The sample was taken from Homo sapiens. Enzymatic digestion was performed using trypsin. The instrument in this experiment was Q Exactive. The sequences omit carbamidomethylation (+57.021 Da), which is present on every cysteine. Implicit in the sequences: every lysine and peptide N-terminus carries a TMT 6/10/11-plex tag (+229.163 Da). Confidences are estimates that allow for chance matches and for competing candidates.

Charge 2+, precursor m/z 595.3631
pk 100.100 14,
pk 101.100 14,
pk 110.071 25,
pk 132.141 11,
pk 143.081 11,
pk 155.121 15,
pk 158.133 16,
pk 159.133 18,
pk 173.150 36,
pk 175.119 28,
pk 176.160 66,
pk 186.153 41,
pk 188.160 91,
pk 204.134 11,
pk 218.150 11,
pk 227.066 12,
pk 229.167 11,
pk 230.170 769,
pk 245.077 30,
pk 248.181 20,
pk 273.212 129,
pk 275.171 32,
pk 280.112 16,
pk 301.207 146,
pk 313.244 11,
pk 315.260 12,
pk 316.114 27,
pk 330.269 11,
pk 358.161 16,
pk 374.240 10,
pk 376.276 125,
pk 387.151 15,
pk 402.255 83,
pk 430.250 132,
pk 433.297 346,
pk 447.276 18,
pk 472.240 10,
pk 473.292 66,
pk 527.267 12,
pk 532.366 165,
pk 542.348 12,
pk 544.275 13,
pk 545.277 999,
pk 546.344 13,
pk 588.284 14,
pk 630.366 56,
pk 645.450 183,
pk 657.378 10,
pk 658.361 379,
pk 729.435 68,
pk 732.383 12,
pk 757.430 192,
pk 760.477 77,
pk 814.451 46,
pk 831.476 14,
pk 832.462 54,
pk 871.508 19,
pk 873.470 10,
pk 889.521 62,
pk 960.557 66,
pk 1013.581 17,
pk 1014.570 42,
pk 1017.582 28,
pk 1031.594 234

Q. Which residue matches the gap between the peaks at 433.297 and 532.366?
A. The difference is 99.069, which corresponds to valine (V), residue mass 99.068.

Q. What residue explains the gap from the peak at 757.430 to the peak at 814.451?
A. Observed 57.021, residue mass 57.021, matched to glycine (G).

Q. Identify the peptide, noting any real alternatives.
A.
* AEDLVGK	0.99

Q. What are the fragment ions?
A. 227.066: int. ED-H2O; 230.170: intact tag; 245.077: int. ED; 273.212: a1; 301.207: b1; 358.161: int. EDL; 376.276: y1; 402.255: a2; 430.250: b2; 433.297: y2; 527.267: b3-H2O; 532.366: y3; 545.277: b3; 630.366: a4; 645.450: y4; 658.361: b4; 729.435: a5; 757.430: b5; 760.477: y5; 814.451: b6; 871.508: y6-H2O; 889.521: y6

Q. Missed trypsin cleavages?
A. No.

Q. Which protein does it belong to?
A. Complement C3 (C3, P01024), residues 316 to 322 (shared; other genes: 1).

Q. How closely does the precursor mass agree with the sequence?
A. The m/z calculates to 595.3633, so the error is -0.3 ppm.

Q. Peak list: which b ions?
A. b1, b2, b3, b4, b5 and b6.